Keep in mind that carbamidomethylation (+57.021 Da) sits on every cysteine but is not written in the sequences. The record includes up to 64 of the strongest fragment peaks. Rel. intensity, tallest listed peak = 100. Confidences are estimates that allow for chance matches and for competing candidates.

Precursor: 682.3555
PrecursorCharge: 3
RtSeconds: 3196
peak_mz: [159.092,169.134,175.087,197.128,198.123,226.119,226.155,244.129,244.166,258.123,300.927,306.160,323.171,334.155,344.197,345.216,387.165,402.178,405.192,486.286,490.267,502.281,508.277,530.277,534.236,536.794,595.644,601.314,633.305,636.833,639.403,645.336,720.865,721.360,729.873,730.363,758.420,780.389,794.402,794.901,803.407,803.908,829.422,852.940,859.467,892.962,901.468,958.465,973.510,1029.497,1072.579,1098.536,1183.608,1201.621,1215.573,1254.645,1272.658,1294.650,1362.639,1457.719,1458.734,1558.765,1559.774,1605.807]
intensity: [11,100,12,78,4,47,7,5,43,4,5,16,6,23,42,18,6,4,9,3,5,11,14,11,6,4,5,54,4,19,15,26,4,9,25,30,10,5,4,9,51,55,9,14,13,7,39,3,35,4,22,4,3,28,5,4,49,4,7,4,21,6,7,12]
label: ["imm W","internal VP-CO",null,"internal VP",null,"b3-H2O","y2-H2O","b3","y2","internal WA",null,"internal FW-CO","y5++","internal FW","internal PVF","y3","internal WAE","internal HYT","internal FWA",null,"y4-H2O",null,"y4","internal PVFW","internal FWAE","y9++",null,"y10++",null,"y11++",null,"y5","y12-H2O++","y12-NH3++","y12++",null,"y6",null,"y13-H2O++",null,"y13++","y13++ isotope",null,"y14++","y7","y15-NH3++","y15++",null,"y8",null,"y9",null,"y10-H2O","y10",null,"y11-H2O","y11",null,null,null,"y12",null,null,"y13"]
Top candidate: GSVPVFWAEVNTLHYTPK [almost certain, 99%]
Molecular formula: C97H141N23O26 | Backbone bonds with an ion: 14 of 17 | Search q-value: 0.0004 | Order not fixed by the main ion series: G1-V3, P17-K18

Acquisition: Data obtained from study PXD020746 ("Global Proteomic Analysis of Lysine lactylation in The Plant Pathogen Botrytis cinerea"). Conditions of this sample: organism: Botrytis cinerea; strain: B05.10; material: mycelium; genotype: wild type; medium: YEPD; extract: anti-lactyllysine enriched tryptic peptides. The digest was prepared with trypsin. Fragmentation was carried out by HCD, with Q Exactive HF as the instrument.